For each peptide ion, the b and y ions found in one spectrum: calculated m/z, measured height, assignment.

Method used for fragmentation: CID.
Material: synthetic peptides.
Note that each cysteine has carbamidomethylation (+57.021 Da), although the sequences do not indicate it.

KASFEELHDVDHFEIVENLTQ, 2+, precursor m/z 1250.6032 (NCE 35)
434.240	6	b4
475.251	10	y4
563.282	19	b5
578.785	8	b10++
604.294	29	y5
615.312	4	y10++
636.299	5	b11++
672.825	9	y11++
692.325	45	b6
703.362	32	y6
722.359	5	y12++
778.362	32	b13++
805.409	77	b7
816.446	27	y7
842.884	58	b14++
848.402	7	y14++
899.426	136	b15++
904.944	53	y15++
942.468	151	b8
945.489	20	y8
948.960	183	b16++
969.466	21	y16++
1013.481	241	b17++
1057.495	248	b9
1070.503	354	b18++
1092.557	50	y9
1107.521	25	y18++
1127.045	999	b19++
1151.037	92	y19++
1156.563	193	b10
1177.569	945	b20++
1186.556	219	y20++
1229.616	263	y10

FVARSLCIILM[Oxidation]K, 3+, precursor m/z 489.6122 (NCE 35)
147.113	13	y1
147.578	13	y2++
204.120	2	y3++
237.645	3	b4++
247.144	96	b2
281.161	1	b5++
294.148	11	y2
317.204	16	y5++
318.181	4	b3
337.703	14	b6++
397.219	33	y6++
407.232	56	y3
417.718	50	b7++
474.260	52	b8++
474.282	52	b4
497.277	2	y8++
520.316	76	y4
530.802	13	b9++
561.314	3	b5
575.328	68	y9++
587.344	8	b10++
610.846	999	y10++
633.400	69	y5
660.862	76	b11++
674.398	18	b6
793.431	28	y6
834.429	26	b7
906.515	1	y7
947.513	17	b8
993.547	1	y8
1060.597	1	b9
1173.681	1	b10

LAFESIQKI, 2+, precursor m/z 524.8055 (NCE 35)
185.128	234	b2
251.173	3	y4++
260.197	282	y2
332.197	112	b3
359.211	6	y6++
388.255	135	y3
432.745	636	y7++
459.258	999	b8++
461.239	242	b4
468.263	37	y8++
548.271	70	b5
588.372	354	y5
661.356	203	b6
717.414	293	y6
789.414	742	b7
864.483	968	y7
917.509	512	b8
935.520	113	y8

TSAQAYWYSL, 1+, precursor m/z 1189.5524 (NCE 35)
382.197	13	y3
388.183	14	b4
459.220	34	b5
568.277	50	y4
622.283	210	b6
731.340	108	y5
802.377	49	y6
808.362	509	b7
930.436	90	y7
971.426	999	b8
1001.473	72	y8
1058.458	421	b9
1088.505	2	y9

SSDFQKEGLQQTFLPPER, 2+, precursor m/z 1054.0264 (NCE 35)
304.162	5	y2
401.214	41	y3
437.167	26	b4
498.267	999	y4
558.296	1	y9++
565.225	50	b5
611.351	122	y5
643.349	1	y11++
675.320	9	b12++
693.320	29	b6
707.870	1	y12++
758.420	82	y6
771.917	94	y13++
805.396	52	b14++
822.363	124	b7
835.947	32	y14++
859.467	132	y7
879.384	36	b8
902.449	7	b16++
909.481	255	y15++
966.971	25	b17++
966.994	25	y16++
987.526	108	y8
992.468	71	b9
1010.510	17	y17++
1115.584	160	y9
1120.527	56	b10
1228.668	50	y10
1248.585	44	b11
1285.690	309	y11
1349.633	25	b12
1414.733	267	y12
1496.702	54	b13
1542.828	56	y13
1609.786	445	b14
1670.886	3	y14
1706.838	15	b15
1932.934	19	b17
1932.981	19	y16

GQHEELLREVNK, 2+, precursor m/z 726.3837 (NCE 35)
261.156	147	y2
323.146	64	b3
360.224	78	y3
404.203	39	b7++
436.272	55	y7++
452.189	160	b4
482.254	64	b8++
489.267	66	y4
546.775	129	b9++
565.314	22	y9++
581.231	94	b5
596.309	199	b10++
633.844	716	y10++
645.368	282	y5
653.331	557	b11++
694.315	999	b6
697.873	105	y11++
758.452	170	y6
807.400	192	b7
871.536	134	y7
963.501	135	b8
1000.579	257	y8
1092.543	237	b9
1129.621	231	y9
1191.612	504	b10
1266.680	33	y10
1305.655	150	b11

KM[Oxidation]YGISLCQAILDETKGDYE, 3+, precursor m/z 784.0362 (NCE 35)
276.138	15	b2
305.157	2	b5++
306.137	6	y5++
311.124	100	y2
405.215	11	b7++
421.182	8	y7++
426.151	17	y3
439.201	12	b3
483.172	52	y4
485.230	22	b8++
496.222	16	b4
535.238	26	y9++
549.260	26	b9++
584.778	96	b10++
609.307	112	b5
611.267	108	y5
627.298	99	y11++
641.320	216	b11++
691.328	40	y12++
696.339	136	b6
697.862	172	b12++
712.315	95	y6
755.376	203	b13++
771.343	50	y13++
809.423	37	b7
819.897	53	b14++
827.885	20	y14++
841.357	77	y7
870.421	158	b15++
871.401	66	y15++
934.468	424	b16++
956.384	233	y8
956.454	233	y17++
969.453	34	b8
1020.492	999	b18++
1037.985	42	y18++
1069.468	207	y9
1097.512	16	b9
1102.024	879	b19++
1111.503	79	y19++
1168.549	45	b10
1182.552	44	y10
1253.590	13	y11
1281.633	21	b11
1381.648	4	y12
1394.717	3	b12
1509.744	3	b13
1638.787	1	b14
1911.900	1	y17

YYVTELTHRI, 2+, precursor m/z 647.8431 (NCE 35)
288.203	105	y2
320.200	10	y5++
327.134	500	b2
384.722	12	y6++
425.262	252	y3
426.202	148	b3
435.246	83	y7++
484.780	534	y8++
504.245	6	b8++
526.310	489	y4
527.250	163	b4
566.311	197	y9++
582.296	893	b9++
639.394	999	y5
656.293	26	b5
768.436	298	y6
769.377	125	b6
869.484	760	y7
870.424	335	b7
968.552	452	y8
1007.483	52	b8
1131.616	23	y9
1163.584	1	b9

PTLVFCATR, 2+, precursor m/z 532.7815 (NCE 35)
175.119	12	y1
199.108	132	b2
254.121	3	y4++
276.167	46	y2
312.192	209	b3
347.204	68	y3
377.189	6	y6++
411.260	293	b4
433.731	26	y7++
484.255	25	y8++
507.234	245	y4
558.329	63	b5
654.303	999	y5
718.359	31	b6
753.371	582	y6
789.396	35	b7
866.455	731	y7
890.444	16	b8
967.503	148	y8

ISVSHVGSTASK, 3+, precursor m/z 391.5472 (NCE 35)
117.576	1	y2++
147.113	32	y1
153.095	4	y3++
201.123	999	b2
203.618	14	y4++
234.145	31	y2
247.134	16	y5++
262.645	323	b5++
275.645	12	y6++
300.192	24	b3
305.182	32	y3
312.179	186	b6++
325.179	206	y7++
340.690	52	b7++
384.206	12	b8++
406.230	44	y4
493.262	101	y5
513.764	26	b11++
524.283	184	b5
550.283	643	y6
623.351	8	b6
649.352	220	y7
680.373	2	b7
767.405	4	b8
786.410	31	y8
873.442	43	y9

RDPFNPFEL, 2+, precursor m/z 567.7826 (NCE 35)
261.145	46	y2
272.135	15	b2
315.653	5	b5++
364.180	49	b6++
369.188	1	b3
408.213	5	y3
437.714	164	b7++
502.235	999	b8++
505.266	331	y4
516.257	48	b4
619.309	40	y5
630.299	495	b5
727.352	6	b6
766.377	1	y6
863.430	11	y7
874.421	168	b7
1003.463	93	b8

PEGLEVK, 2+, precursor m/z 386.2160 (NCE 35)
147.113	122	y1
227.103	275	b2
246.181	999	y2
284.124	73	b3
375.224	20	y3
397.208	67	b4
488.308	18	y4
526.251	784	b5
545.329	810	y5
625.319	108	b6
674.372	339	y6

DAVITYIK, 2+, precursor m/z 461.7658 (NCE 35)
147.113	34	y1
187.071	241	b2
260.197	14	y2
286.140	369	b3
319.200	8	y5++
368.734	138	y6++
399.224	105	b4
404.252	16	y7++
423.260	57	y3
500.271	29	b5
524.308	264	y4
637.392	999	y5
663.335	9	b6
736.460	416	y6
776.419	68	b7
807.497	2	y7